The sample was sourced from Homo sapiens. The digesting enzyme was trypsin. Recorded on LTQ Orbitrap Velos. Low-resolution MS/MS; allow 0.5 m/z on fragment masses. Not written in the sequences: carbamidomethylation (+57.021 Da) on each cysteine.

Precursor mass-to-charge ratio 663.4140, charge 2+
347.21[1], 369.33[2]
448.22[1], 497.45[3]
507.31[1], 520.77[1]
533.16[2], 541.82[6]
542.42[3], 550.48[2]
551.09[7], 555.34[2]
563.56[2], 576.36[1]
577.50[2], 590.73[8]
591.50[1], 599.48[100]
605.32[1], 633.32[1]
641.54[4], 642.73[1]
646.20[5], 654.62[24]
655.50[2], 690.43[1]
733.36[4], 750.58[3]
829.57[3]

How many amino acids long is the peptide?
The peptide is 11 residues long.

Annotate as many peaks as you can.
y4 = 497.45, y6 = 750.58, b5 = 576.36, b7 = 829.57, b10^2 = 590.73, prec-H2O^2 = 654.62

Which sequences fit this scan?
AKFTKPRPRPK
Estimated confidence: 0.99
Competing matches: nothing close

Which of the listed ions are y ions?
y4 and y6.

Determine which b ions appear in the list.
b5, b7 and b10.